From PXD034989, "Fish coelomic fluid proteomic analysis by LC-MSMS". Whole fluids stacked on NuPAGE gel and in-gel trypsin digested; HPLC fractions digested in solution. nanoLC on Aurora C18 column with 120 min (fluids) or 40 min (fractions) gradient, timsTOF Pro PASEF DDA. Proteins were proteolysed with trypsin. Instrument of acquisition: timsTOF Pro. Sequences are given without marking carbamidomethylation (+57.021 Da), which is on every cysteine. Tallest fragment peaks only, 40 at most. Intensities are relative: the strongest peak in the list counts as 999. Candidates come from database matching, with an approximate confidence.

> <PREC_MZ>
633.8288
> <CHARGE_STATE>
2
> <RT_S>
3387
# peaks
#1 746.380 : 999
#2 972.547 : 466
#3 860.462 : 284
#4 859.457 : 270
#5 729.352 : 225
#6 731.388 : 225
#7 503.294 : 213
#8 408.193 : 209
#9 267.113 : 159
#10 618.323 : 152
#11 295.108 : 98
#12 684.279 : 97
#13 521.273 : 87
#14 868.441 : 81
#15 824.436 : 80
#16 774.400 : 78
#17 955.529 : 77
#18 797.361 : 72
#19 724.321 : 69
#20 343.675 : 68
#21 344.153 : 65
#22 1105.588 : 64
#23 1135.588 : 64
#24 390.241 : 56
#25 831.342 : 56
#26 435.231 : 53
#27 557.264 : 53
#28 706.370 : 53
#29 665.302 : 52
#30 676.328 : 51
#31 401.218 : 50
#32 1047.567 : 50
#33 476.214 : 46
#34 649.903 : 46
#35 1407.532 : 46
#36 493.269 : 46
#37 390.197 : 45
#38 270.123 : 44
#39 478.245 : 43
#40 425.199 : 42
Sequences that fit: {"MYLLQDQLSR": "99%"}
Modifications: none; Chemical formula: C55H91N15O17S; Monoisotopic mass: 1265.6438 Da; Mass error: -0.6 ppm; Bond coverage: 6 of 9; Residues whose order the peaks leave open: Q7-R10
Interpreted peaks: y6 at 746.380; y8 at 972.547; y7 iso1 at 860.462; y7 at 859.457; y6-NH3 at 729.352; y4 at 503.294; b3 at 408.193; a2 at 267.113; y5 at 618.323; b2 at 295.108; b4 at 521.273; y8-NH3 at 955.529; y9 at 1135.588